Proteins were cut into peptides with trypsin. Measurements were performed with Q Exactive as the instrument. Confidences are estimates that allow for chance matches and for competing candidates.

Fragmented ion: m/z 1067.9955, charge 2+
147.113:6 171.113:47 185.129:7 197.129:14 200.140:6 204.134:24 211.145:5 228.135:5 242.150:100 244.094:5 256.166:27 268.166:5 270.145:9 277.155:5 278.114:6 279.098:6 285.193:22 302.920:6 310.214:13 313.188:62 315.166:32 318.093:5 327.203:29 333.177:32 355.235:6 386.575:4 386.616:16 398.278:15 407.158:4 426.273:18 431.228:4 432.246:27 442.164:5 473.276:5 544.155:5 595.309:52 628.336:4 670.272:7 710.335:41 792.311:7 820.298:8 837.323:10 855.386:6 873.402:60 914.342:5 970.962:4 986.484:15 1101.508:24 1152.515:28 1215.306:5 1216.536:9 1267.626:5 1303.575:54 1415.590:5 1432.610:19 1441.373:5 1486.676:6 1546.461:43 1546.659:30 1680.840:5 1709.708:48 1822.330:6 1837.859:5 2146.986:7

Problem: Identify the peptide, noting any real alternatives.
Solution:
1. AVAALYNESDDIYDYVEGK: firm

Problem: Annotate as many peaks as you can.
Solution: 147.113 is y1 | 204.134 is y2 | 333.177 is y3 | 432.246 is y4 | 595.309 is y5 | 710.335 is y6 | 873.402 is y7 | 986.484 is y8 | 1101.508 is y9 | 1216.536 is y10 | 1303.575 is y11 | 1432.610 is y12 | 1546.659 is y13 | 1709.708 is y14 | 171.113 is b2 | 242.150 is b3 | 313.188 is b4 | 426.273 is b5 | 315.166 is y3-H2O | 855.386 is y7-H2O | 1415.590 is y12-NH3 | 285.193 is a4 | 398.278 is a5 | 185.129 is internal AL | 244.094 is internal NE | 256.166 is internal AAL | 277.155 is internal LY | 278.114 is internal YN | 279.098 is internal YD | 318.093 is internal SDD | 355.235 is internal VAAL | 407.158 is internal YNE | 442.164 is internal YDY